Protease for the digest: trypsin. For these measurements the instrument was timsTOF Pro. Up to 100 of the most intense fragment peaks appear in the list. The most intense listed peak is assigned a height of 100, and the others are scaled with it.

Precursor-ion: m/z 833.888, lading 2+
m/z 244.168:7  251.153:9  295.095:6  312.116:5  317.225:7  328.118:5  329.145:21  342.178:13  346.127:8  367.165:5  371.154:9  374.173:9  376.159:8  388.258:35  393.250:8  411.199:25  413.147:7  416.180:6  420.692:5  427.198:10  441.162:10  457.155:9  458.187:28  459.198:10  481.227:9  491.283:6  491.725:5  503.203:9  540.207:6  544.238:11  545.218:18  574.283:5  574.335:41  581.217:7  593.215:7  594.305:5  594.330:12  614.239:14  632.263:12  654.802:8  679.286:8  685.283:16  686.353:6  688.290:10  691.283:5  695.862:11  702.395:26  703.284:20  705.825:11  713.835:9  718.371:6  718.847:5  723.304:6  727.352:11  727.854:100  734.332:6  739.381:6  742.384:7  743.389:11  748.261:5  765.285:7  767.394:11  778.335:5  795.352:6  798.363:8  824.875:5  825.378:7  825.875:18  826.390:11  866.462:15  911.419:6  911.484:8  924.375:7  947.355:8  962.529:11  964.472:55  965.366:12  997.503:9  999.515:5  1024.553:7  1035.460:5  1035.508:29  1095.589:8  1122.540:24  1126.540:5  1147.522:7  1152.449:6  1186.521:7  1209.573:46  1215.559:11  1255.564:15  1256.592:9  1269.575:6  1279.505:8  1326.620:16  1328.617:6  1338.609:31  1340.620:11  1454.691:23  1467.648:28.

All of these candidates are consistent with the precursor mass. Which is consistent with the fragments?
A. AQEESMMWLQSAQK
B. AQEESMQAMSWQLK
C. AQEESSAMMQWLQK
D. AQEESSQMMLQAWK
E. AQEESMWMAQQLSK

C, which is AQEESSAMMQWLQK. Matched fragment ions of the b and y series: 9 for A, 12 for B, 17 for C, 11 for D and 9 for E.

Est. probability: 99%
Peak labels:
ion	m/z
b3-NH3	312.116
b3	329.145
y3	388.258
b4-NH3	441.162
b4	458.187
b5	545.218
y4	574.335
b6-H2O	614.239
b7-H2O	685.283
y5	702.395
b7	703.284
y12²⁺	734.332
y13²⁺	798.363
precursor-H2O²⁺	824.875
precursor-H2O²⁺ iso1	825.378
b9-H2O	947.355
y7	964.472
b9	965.366
y8	1035.508
y9	1122.540
y10	1209.573
b11	1279.505
y11	1338.609
y12	1467.648
Likely also present: NVQAEEMVEFSSGLK, 2+, precursor 834.40. Ions: b3 342.178, y5 491.283, y7 767.394, y8 866.462, y9 997.503, y10 1126.540, y12 1326.620